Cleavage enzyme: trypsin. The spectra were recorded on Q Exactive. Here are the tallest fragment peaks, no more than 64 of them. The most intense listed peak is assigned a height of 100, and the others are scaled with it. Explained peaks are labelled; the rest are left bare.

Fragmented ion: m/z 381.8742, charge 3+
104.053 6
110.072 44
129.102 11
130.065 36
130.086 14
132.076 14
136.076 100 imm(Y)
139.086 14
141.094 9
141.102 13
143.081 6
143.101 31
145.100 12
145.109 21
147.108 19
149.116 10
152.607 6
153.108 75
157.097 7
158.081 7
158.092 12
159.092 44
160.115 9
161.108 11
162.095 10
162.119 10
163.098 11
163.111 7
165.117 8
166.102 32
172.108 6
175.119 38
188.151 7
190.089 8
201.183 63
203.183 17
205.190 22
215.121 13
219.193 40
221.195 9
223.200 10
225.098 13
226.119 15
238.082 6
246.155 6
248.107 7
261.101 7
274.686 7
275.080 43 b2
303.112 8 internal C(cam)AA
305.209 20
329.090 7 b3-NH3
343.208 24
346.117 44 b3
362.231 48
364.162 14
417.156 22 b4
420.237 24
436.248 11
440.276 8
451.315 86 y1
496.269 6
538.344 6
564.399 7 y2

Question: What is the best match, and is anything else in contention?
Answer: NC(cam)AAYLK(itraq8)
Confidence: near certain, 98%
Other candidates: none

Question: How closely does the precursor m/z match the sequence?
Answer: m/z calculated: 381.8760. Resulting error: -4.6 ppm.

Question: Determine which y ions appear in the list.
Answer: y1 and y2.

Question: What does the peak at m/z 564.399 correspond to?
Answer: Ion: y2. m/z: 564.399. Corresponds to the last 2 residues (LK), charge 1+.

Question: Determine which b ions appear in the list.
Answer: b2, b3 and b4.